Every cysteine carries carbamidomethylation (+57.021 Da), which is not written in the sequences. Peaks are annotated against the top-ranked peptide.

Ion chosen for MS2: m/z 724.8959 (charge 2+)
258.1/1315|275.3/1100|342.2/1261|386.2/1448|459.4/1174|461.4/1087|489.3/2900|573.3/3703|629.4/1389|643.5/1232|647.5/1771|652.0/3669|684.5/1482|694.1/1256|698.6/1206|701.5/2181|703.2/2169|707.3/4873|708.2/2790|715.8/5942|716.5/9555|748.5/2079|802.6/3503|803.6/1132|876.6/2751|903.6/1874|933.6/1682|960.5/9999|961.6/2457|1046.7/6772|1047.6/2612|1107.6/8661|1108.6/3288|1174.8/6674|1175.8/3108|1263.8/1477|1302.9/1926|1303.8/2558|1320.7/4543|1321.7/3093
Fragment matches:
275.3 → y2
573.3 → y5
701.5 → y6
802.6 → y7
903.6 → y8
960.5 → y9
1107.6 → y10
1263.8 → y12
1320.7 → y13
342.2 → b4
489.3 → b5
647.5 → b7
748.5 → b8
876.6 → b9
933.6 → b10
1046.7 → b11
1174.8 → b12
1302.9 → b13
258.1 → y2-NH3
386.2 → y3-NH3
684.5 → y6-NH3
1303.8 → y13-NH3
629.4 → b7-H2O
461.4 → a5
652.0 → b13²⁺ or y13-H2O²⁺
715.8 → precursor-H2O²⁺
803.6 → y7 isotope
961.6 → y9 isotope
1047.6 → b11 isotope
1108.6 → y10 isotope
1175.8 → b12 isotope
1321.7 → y13 isotope
Best hit: KGGVFGTTQGLQQK - 0.99
Elemental formula: C63H105N19O20; Precursor mass error: -0.7 ppm; Bonds covered: 12 of 13; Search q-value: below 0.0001; From protein: Pyruvate dehydrogenase E1 component subunit beta (NWMN_1422, A0A0H3KGN6); Location: 34-47; Residues whose order the peaks leave open: G3-V4

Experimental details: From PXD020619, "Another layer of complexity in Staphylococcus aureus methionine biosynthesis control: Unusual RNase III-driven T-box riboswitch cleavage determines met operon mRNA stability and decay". The analysed material came from Staphylococcus aureus subsp. aureus str. Newman. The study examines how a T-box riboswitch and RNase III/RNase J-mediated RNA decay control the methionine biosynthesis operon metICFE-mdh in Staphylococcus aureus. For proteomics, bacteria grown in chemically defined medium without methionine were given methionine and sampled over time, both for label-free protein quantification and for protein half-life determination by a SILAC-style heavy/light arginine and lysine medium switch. Digestion of the proteins employed trypsin. The experiment used CID for fragmentation. MS2 resolution: low (0.5 m/z tolerance).